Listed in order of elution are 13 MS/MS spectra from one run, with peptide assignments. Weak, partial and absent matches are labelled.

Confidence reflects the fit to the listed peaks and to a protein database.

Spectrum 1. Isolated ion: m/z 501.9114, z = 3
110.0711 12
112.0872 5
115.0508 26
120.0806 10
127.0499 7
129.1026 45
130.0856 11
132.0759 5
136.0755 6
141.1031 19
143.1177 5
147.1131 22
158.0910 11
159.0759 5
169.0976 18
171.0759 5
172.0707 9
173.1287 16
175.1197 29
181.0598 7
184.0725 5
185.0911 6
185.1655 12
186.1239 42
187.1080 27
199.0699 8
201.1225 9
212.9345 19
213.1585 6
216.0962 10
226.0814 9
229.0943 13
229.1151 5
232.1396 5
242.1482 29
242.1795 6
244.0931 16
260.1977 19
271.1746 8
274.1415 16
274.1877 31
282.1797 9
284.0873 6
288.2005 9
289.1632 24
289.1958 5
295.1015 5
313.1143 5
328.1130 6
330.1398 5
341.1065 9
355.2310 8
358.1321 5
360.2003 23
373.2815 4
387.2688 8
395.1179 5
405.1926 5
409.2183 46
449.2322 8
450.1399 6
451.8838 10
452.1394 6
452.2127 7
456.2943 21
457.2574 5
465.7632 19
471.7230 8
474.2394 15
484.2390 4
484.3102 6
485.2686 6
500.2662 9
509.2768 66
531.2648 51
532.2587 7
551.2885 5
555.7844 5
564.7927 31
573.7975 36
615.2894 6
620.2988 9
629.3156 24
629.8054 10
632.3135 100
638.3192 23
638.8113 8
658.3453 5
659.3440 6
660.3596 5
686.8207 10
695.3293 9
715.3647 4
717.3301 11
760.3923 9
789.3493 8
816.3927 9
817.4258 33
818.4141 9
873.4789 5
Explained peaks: {"175.1197": "y1+", "232.1396": "y2+", "289.1632": "y3+", "360.2003": "y4+", "474.2394": "y5+", "531.2648": "y6+", "632.3135": "y7+", "817.4258": "y8+", "409.2183": "y8++", "465.7632": "y9++", "509.2768": "y10++", "573.7975": "y11++", "638.3192": "y12++", "115.0508": "b2+", "229.0943": "b3+", "358.1321": "b4+", "158.0910": "y1-NH3+", "229.1151": "y5-NH3++", "615.2894": "y7-NH3+", "500.2662": "y10-H2O++", "564.7927": "y11-H2O++", "629.3156": "y12-H2O++", "629.8054": "y12-NH3++", "686.8207": "y13-NH3++", "341.1065": "b4-NH3+", "330.1398": "a4+", "159.0759": "int(TG)", "172.0707": "int(GN)", "173.1287": "int(SL-CO)", "201.1225": "int(SL)", "216.0962": "int(NE-CO)", "226.0814": "int(NE-H2O)", "244.0931": "int(NE)", "112.0872": "imm. R-NH3"}
Possible peptides:
#1 GGNEESLK(+57.02)TGNAGGR (good, 90%)

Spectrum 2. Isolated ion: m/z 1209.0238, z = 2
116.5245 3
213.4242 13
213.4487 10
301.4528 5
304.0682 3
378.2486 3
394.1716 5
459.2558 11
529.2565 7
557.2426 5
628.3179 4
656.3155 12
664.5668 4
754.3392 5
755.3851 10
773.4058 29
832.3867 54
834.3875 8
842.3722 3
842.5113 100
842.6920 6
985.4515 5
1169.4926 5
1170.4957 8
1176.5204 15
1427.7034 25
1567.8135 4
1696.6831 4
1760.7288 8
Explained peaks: {"394.1716": "y3+", "754.3392": "y7+", "1169.4926": "y11+", "557.2426": "b5+", "656.3155": "b6+", "755.3851": "b7+", "628.3179": "a6+", "1170.4957": "y11+ isotope"}
Possible peptides:
#1 TGNFHVVTENM(+15.99)PC(+57.02)GTTGTTC(+57.02)SK with an M+2 precursor (good, 85%)
#2 something else (speculative, 15%)

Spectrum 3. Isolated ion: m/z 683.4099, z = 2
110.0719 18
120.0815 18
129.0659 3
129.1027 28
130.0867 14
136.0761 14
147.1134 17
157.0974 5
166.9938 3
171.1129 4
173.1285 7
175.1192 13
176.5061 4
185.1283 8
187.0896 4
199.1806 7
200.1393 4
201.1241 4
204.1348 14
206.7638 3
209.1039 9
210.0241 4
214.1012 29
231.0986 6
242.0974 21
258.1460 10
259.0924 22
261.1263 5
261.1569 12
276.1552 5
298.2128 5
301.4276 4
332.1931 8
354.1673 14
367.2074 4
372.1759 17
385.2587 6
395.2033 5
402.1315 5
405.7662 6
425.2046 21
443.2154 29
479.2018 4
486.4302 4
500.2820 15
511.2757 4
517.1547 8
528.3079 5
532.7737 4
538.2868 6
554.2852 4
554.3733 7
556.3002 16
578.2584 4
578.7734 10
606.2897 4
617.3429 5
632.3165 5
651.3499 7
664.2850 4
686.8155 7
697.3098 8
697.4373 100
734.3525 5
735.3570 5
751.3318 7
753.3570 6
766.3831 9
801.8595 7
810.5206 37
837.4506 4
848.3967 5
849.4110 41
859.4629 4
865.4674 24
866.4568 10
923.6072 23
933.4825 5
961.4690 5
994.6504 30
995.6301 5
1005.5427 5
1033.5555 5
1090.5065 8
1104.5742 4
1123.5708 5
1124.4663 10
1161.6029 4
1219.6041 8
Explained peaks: {"175.1192": "y1+", "385.2587": "y3+", "697.4373": "y6+", "810.5206": "y7+", "405.7662": "y7++", "923.6072": "y8+", "994.6504": "y9+", "554.3733": "y10++", "259.0924": "b2+", "372.1759": "b3+", "443.2154": "b4+", "556.3002": "b5+", "354.1673": "b3-H2O+", "425.2046": "b4-H2O+", "538.2868": "b5-H2O+", "231.0986": "a2+", "528.3079": "a5+", "298.2128": "int(IAI)"}
Possible peptides:
#1 EEIAIIPSKPLR (firm, 99%)

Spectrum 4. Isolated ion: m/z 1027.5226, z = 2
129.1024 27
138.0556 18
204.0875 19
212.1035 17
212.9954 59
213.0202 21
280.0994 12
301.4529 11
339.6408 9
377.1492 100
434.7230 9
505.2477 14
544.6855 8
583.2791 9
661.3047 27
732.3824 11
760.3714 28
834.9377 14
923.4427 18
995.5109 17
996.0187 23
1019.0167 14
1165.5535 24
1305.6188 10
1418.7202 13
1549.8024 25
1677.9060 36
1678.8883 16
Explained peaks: {"280.0994": "y2+", "377.1492": "y3+", "505.2477": "y4+", "661.3047": "b6+", "760.3714": "b7+", "923.4427": "b8+", "1165.5535": "b10+", "583.2791": "b10++", "1549.8024": "b14+", "1677.9060": "b15+", "1305.6188": "b12-H2O+", "1418.7202": "b13-H2O+", "732.3824": "a7+", "1019.0167": "prec-NH3++", "212.1035": "int(PN)"}
Possible peptides:
#1 ALSDHHVYLEGTLLKPNM(+15.99) (tentative, 55%)
#2 ALSDHHVYLEGTLLKP(+15.99)NM (speculative, 30%)
The doubt is over which residue is modified.

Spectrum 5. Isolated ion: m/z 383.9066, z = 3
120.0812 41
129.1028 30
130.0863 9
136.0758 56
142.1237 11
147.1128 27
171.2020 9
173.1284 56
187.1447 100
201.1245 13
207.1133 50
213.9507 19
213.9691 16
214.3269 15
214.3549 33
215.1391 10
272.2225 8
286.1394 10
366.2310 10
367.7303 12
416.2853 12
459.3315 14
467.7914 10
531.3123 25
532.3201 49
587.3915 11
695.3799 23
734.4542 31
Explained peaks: {"147.1128": "y1+", "459.3315": "y4+", "587.3915": "y5+", "734.4542": "y6+", "367.7303": "y6++", "467.7914": "y8++", "215.1391": "b2+", "129.1028": "y1-H2O+", "130.0863": "y1-NH3+", "187.1447": "a2+", "120.0812": "imm. F"}
Possible peptides:
#1 TISLFQALKK with an M+1 precursor (firm, 99%)

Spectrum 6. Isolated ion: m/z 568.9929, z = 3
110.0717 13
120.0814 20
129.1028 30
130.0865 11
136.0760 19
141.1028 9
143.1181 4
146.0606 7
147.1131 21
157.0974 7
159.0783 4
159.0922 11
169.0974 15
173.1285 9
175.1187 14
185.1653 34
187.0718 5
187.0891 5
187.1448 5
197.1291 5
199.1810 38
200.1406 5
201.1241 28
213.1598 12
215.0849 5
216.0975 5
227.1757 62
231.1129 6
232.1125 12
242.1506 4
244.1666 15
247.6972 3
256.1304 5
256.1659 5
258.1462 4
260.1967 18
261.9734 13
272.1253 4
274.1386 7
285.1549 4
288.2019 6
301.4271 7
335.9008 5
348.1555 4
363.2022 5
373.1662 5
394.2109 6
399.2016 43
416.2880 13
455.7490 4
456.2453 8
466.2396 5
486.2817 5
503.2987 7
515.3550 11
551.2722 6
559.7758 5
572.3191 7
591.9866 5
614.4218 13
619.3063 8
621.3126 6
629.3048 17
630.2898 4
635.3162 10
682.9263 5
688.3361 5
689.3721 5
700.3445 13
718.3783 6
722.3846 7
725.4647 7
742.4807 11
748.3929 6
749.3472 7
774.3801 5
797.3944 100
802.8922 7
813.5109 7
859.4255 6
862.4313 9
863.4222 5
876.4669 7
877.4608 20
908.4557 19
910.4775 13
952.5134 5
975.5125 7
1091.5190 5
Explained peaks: {"147.1131": "y1+", "260.1967": "y2+", "416.2880": "y4+", "515.3550": "y5+", "614.4218": "y6+", "742.4807": "y7+", "813.5109": "y8+", "503.2987": "b4+", "718.3783": "b6+", "129.1028": "y1-H2O+", "130.0865": "y1-NH3+", "725.4647": "y7-NH3+", "572.3191": "b5-H2O+", "394.2109": "b7-H2O++", "120.0814": "imm. F"}
Possible peptides:
#1 KFNISQSSAQVVGVLK (firm, 99%)

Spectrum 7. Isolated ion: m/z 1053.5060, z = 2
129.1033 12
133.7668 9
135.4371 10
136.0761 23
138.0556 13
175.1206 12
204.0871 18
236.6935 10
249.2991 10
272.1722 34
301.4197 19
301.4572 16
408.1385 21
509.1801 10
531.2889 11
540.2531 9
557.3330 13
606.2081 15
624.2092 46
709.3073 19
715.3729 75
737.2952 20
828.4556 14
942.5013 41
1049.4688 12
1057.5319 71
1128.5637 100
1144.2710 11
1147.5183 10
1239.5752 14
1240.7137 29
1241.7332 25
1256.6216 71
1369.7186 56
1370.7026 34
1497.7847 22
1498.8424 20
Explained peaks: {"175.1206": "y1+", "272.1722": "y2+", "531.2889": "y5+", "715.3729": "y7+", "828.4556": "y8+", "942.5013": "y9+", "1057.5319": "y10+", "1128.5637": "y11+", "1256.6216": "y12+", "1369.7186": "y13+", "509.1801": "b4+", "624.2092": "b5+", "737.2952": "b6+", "1049.4688": "b9+", "1239.5752": "y12-NH3+", "606.2081": "b5-H2O+", "709.3073": "a6+", "408.1385": "int(YED)", "136.0761": "imm. Y"}
Possible peptides:
#1 SEYEDILQAN(+0.98)NLPSSATPR (good, 95%)

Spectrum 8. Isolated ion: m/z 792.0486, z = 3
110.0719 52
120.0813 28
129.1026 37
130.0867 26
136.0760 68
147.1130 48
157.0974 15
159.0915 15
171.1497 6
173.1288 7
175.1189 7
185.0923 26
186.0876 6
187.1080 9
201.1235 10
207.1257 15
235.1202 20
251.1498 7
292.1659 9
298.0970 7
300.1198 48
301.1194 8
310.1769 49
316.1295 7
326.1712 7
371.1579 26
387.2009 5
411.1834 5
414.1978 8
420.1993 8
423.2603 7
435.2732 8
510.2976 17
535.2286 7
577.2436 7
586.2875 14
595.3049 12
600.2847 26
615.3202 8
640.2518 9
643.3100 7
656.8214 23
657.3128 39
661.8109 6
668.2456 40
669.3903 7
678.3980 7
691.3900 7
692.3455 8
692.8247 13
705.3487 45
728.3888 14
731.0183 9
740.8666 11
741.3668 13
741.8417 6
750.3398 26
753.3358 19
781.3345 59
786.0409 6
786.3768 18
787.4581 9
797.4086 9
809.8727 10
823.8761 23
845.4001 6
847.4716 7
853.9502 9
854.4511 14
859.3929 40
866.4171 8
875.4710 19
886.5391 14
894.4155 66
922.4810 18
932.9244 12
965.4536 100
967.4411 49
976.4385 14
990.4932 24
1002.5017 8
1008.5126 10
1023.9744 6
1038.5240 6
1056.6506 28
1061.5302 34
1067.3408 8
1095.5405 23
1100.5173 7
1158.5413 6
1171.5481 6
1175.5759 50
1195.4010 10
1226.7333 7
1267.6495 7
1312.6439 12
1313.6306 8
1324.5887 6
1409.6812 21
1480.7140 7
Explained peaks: {"147.1130": "y1+", "310.1769": "y2+", "423.2603": "y3+", "510.2976": "y4+", "728.3888": "y6+", "875.4710": "y7+", "990.4932": "y8+", "1061.5302": "y9+", "1175.5759": "y10+", "1312.6439": "y11+", "656.8214": "y11++", "1409.6812": "y12+", "705.3487": "y12++", "1480.7140": "y13+", "740.8666": "y13++", "797.4086": "y14++", "853.9502": "y15++", "922.4810": "y16++", "1002.5017": "y17++", "692.3455": "y18+++", "1095.5405": "y19++", "185.0923": "b2+", "300.1198": "b3+", "371.1579": "b4+", "668.2456": "b6+", "781.3345": "b7+", "894.4155": "b8+", "965.4536": "b9+", "600.2847": "b11++", "657.3128": "b12++", "692.8247": "b13++", "750.3398": "b14++", "823.8761": "b15++", "859.3929": "b16++", "932.9244": "b17++", "976.4385": "b18++", "129.1026": "y1-H2O+", "130.0867": "y1-NH3+", "292.1659": "y2-H2O+", "1158.5413": "y10-NH3+", "967.4411": "b18-H2O++", "1023.9744": "b19-H2O++", "157.0974": "a2+", "640.2518": "a6+", "753.3358": "a7+", "866.4171": "a8+", "786.0409": "prec-H2O+++", "786.3768": "prec-NH3+++", "173.1288": "int(SL-CO)", "186.0876": "int(NA)", "201.1235": "int(SL)", "207.1257": "int(PH-CO)", "235.1202": "int(PH)", "251.1498": "int(HL)", "298.0970": "int(C(+57.02)H)", "411.1834": "int(C(+57.02)HL)", "420.1993": "int(APHN)", "435.2732": "int(HLLA)", "535.2286": "int(PHNAD)", "110.0719": "imm. H", "120.0813": "imm. F", "136.0760": "imm. Y", "741.3668": "y13++ isotope", "854.4511": "y15++ isotope"}
Possible peptides:
#1 (+27.99)-GVDAC(+57.02)HLLAPHNADFAFSLYK (fair, 80%)
#2 something else (speculative, 20%)

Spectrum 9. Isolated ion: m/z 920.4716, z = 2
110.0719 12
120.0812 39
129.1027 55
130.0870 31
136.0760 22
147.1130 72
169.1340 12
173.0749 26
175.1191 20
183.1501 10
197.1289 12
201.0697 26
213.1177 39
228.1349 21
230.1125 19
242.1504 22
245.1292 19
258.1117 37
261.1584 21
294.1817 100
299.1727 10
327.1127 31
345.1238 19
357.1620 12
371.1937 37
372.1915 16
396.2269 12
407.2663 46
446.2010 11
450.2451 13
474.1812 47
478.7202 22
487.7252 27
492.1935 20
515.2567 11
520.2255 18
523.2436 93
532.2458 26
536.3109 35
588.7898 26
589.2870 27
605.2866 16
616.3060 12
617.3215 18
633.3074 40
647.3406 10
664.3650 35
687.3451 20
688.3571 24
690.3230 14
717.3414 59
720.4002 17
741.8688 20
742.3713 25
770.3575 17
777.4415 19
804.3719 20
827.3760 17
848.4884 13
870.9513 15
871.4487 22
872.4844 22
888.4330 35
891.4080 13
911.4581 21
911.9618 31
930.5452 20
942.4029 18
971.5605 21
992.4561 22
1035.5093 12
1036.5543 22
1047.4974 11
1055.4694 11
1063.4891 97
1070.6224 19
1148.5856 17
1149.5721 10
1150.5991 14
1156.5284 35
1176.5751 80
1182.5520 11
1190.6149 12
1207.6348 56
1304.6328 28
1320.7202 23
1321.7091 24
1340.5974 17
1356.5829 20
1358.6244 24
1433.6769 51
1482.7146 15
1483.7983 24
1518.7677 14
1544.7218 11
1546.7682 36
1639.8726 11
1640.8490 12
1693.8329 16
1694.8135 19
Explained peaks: {"147.1130": "y1+", "294.1817": "y2+", "407.2663": "y3+", "536.3109": "y4+", "664.3650": "y5+", "848.4884": "y7+", "1207.6348": "y11+", "1320.7202": "y12+", "520.2255": "b5+", "633.3074": "b6+", "690.3230": "b7+", "804.3719": "b8+", "891.4080": "b9+", "992.4561": "b10+", "1063.4891": "b11+", "1176.5751": "b12+", "1304.6328": "b13+", "1433.6769": "b14+", "1546.7682": "b15+", "1693.8329": "b16+", "129.1027": "y1-H2O+", "130.0870": "y1-NH3+", "647.3406": "y5-NH3+", "1190.6149": "y11-NH3+", "201.0697": "b2-H2O+", "1148.5856": "a12+", "1518.7677": "a15+", "911.4581": "prec-H2O++", "911.9618": "prec-NH3++", "242.1504": "int(IQ)", "261.1584": "int(FI)", "371.1937": "int(IQE)", "372.1915": "int(IGNS)", "120.0812": "imm. F"}
Possible peptides:
#1 M(+15.99)AAT(-18.01)FIGNSTAIQELFK (tentative, 40%)
#2 something else (tentative, 60%)

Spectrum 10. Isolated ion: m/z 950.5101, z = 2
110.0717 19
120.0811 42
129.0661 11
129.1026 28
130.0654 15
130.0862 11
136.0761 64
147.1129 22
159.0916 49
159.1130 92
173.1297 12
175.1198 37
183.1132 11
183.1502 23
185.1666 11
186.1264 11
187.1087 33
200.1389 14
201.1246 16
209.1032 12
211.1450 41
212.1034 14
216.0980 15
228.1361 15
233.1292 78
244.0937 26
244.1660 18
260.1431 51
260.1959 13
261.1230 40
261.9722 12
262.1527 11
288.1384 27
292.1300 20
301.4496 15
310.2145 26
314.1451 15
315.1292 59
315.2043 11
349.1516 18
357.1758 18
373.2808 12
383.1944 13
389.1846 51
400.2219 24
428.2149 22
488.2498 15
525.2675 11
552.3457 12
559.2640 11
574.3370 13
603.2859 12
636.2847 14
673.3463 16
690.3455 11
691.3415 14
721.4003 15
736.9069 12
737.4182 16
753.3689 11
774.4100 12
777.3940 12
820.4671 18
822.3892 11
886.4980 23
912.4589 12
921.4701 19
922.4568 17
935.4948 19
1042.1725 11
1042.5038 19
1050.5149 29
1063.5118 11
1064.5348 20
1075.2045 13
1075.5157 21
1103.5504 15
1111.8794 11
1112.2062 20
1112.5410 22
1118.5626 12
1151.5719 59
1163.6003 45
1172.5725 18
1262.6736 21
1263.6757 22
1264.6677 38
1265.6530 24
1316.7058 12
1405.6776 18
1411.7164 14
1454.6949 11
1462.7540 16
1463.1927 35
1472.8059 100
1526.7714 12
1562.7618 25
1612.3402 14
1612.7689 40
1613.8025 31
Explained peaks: {"147.1129": "y1+", "244.1660": "y2+", "315.2043": "y3+", "673.3463": "y6+", "774.4100": "y7+", "921.4701": "y8+", "1050.5149": "y9+", "1163.6003": "y10+", "1262.6736": "y11+", "1472.8059": "y13+", "736.9069": "y13++", "315.1292": "b3+", "428.2149": "b4+", "525.2675": "b5+", "737.4182": "b7+", "129.1026": "y1-H2O+", "130.0862": "y1-NH3+", "400.2219": "a4+", "310.2145": "int(PLV)", "357.1758": "int(N(+0.98)QL)", "120.0811": "imm. F", "1263.6757": "y11+ isotope"}
Possible peptides:
#1 AN(+0.98)QLPLVIEFTEQTAPK (good, 90%)
#2 ANQ(+0.98)LPLVIEFTEQTAPK (speculative, 5%)
The doubt is over which residue is modified.

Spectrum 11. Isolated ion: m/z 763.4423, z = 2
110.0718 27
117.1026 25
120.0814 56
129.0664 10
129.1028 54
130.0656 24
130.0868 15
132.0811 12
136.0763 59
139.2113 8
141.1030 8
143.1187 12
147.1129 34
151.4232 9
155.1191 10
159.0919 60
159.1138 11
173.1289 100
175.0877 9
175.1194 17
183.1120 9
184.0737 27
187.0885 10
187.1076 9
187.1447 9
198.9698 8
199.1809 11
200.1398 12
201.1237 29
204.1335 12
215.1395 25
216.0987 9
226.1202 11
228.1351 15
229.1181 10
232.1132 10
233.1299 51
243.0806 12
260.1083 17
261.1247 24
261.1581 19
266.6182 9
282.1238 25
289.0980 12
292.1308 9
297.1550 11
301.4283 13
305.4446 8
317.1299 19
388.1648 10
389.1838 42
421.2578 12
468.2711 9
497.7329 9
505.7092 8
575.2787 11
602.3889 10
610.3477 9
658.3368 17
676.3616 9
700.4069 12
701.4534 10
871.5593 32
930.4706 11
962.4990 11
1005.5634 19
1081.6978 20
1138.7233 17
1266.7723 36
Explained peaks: {"147.1129": "y1+", "602.3889": "y6+", "701.4534": "y7+", "871.5593": "y9+", "1081.6978": "y11+", "1138.7233": "y12+", "1266.7723": "y14+", "260.1083": "b2+", "317.1299": "b3+", "388.1648": "b4+", "129.1028": "y1-H2O+", "130.0868": "y1-NH3+", "200.1398": "y2-H2O+", "201.1237": "y2-NH3+", "232.1132": "a2+"}
Possible peptides:
#1 VC(+57.02)GAGPIGLVSLLAAK (firm, 99%)

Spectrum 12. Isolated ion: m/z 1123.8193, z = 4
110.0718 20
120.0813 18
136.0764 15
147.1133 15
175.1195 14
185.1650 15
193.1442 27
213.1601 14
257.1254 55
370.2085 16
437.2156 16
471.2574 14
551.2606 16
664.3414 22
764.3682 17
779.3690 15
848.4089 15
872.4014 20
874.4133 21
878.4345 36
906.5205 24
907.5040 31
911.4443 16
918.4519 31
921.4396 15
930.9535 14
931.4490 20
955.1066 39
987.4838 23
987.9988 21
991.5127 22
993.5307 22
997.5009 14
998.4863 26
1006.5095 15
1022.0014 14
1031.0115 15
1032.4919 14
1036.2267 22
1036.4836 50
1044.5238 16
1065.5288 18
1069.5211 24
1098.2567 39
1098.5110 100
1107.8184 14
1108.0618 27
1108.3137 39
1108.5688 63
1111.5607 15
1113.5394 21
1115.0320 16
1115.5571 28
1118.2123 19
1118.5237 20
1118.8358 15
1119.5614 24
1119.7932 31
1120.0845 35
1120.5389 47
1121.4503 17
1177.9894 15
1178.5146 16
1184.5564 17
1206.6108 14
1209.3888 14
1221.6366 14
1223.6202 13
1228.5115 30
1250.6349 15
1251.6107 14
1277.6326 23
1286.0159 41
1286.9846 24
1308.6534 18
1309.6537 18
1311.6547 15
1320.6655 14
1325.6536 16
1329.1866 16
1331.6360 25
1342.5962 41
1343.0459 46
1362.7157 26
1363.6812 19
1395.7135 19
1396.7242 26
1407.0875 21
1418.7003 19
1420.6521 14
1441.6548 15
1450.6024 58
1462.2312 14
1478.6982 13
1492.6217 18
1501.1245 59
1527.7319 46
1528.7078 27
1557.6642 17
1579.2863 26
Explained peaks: {"147.1133": "y1+", "1362.7157": "y12+", "918.4519": "y16++", "437.2156": "b4+", "551.2606": "b5+", "664.3414": "b6+", "779.3690": "b7+", "878.4345": "b8+", "991.5127": "b9+", "1420.6521": "b13+", "848.4089": "b15++", "997.5009": "b18++", "1329.1866": "b24++", "1320.6655": "b24-NH3++", "1107.8184": "prec-CH4SO++++", "1119.5614": "prec-NH3++++", "110.0718": "imm. H", "120.0813": "imm. F", "1108.0618": "prec-CH4SO++++ isotope", "1108.3137": "prec-CH4SO++++ 2nd isotope", "1108.5688": "prec-CH4SO++++ 3rd isotope"}
Possible peptides:
#1 LGEHNIDVLEGNEQFINAAKIITHPNFN(+0.98)GNTLDNDIM(+15.99)LIK (speculative, 30%)
#2 LGEHNIDVLEGNEQFINAAKIITHPNFNGNTLDN(+0.98)DIM(+15.99)LIK (speculative, 25%)
#3 LGEHNIDVLEGNEQFINAAKIITHPNFNGN(+0.98)TLDNDIM(+15.99)LIK (speculative, 20%)
#4 LGEHNIDVLEGNEQFINAAKIITHPN(+0.98)FNGNTLDNDIM(+15.99)LIK (speculative, 5%)
#5 something else (speculative, 20%)
The doubt is over which residue is modified.

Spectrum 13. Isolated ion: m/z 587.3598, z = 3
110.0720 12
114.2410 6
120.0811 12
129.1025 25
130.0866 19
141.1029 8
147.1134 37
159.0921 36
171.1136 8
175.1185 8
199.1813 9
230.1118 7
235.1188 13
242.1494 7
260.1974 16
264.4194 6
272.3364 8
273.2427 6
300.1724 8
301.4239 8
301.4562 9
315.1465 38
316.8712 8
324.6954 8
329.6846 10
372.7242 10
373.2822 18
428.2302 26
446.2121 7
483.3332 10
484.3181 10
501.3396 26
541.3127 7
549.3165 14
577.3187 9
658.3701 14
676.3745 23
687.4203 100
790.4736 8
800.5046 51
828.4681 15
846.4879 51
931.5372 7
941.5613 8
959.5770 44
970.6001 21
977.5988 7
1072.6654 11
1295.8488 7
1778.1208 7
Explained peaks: {"147.1134": "y1+", "260.1974": "y2+", "373.2822": "y3+", "501.3396": "y4+", "687.4203": "y5+", "800.5046": "y6+", "970.6001": "y8+", "1295.8488": "y11+", "230.1118": "b3+", "577.3187": "b6+", "676.3745": "b7+", "846.4879": "b9+", "959.5770": "b10+", "1072.6654": "b11+", "129.1025": "y1-H2O+", "130.0866": "y1-NH3+", "483.3332": "y4-H2O+", "484.3181": "y4-NH3+", "446.2121": "b5-H2O+", "658.3701": "b7-H2O+", "329.6846": "b7-H2O++", "828.4681": "b9-H2O+", "941.5613": "b10-H2O+", "549.3165": "a6+", "171.1136": "int(LG)", "235.1188": "int(PH)", "242.1494": "int(QI)", "300.1724": "int(LW)", "315.1465": "int(WQ)", "428.2302": "int(LWQ)", "541.3127": "int(LLWQ)", "110.0720": "imm. H", "159.0921": "imm. W"}
Possible peptides:
#1 AGTPHLVLGLLWQIIK with an M+1 precursor (firm, 99%)

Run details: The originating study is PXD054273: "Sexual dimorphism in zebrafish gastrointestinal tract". The sample was obtained from Danio rerio. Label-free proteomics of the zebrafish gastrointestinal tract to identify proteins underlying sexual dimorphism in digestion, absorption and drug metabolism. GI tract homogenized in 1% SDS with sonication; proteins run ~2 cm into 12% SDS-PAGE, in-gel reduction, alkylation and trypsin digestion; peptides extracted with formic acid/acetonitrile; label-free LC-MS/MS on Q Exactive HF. The sample: material: gastrointestinal tract. The protease here was trypsin. Instrument used: Q Exactive HF. Fragmentation used: HCD.